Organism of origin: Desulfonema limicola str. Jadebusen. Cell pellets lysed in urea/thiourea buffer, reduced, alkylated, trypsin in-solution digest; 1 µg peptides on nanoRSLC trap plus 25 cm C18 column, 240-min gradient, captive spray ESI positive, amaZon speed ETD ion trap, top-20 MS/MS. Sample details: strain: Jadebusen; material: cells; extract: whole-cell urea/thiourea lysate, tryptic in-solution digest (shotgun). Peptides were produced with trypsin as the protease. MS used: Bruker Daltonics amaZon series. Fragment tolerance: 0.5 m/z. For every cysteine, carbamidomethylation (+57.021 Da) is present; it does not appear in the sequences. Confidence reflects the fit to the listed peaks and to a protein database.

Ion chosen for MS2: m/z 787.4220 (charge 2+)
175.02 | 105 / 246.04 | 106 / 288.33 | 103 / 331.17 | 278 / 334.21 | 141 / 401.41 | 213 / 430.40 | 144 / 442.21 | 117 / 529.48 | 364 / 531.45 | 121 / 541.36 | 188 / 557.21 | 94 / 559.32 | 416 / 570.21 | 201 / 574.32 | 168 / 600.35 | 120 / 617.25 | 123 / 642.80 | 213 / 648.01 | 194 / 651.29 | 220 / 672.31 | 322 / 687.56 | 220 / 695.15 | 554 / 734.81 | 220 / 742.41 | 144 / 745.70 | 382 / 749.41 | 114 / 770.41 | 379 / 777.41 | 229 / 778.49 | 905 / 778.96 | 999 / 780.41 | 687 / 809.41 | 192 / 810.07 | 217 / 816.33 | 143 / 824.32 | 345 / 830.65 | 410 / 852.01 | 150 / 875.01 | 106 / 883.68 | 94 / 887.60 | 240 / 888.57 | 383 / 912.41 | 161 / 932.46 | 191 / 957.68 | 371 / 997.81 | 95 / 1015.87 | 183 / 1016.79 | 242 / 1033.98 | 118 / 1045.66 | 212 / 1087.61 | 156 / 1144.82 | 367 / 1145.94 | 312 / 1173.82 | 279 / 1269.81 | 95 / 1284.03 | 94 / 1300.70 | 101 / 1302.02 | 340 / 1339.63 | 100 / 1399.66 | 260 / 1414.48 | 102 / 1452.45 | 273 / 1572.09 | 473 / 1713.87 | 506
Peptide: CIGVEQGGMLQIIR [99%]
Mods: only the fixed ones; Error: +11.3 ppm; Bond coverage: 11 of 13; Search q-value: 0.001; From protein: Large ribosomal subunit protein bL25 (rplY, A0A975GFX0); Taxon: Desulfonema limicola; Measured neutral mass: 1572.829 Da; Order not shown by the fragments: C1-I2, G8-M9
Ions assigned: 175.02 -> y1+ | 288.33 -> y2+ | 401.41 -> y3+ | 529.48 -> y4+ | 830.65 -> y7+ | 887.60 -> y8+ | 1015.87 -> y9+ | 1144.82 -> y10+ | 1300.70 -> y12+ | 651.29 -> y12++ | 331.17 -> b3+ | 430.40 -> b4+ | 559.32 -> b5+ | 687.56 -> b6+ | 932.46 -> b9+ | 1045.66 -> b10+ | 1173.82 -> b11+ | 1399.66 -> b13+ | 541.36 -> b5-H2O+ | 1269.81 -> b12-NH3+ | 246.04 -> a2+ | 531.45 -> a5+ | 778.49 -> precursor-H2O++ | 1145.94 -> y10+ isotope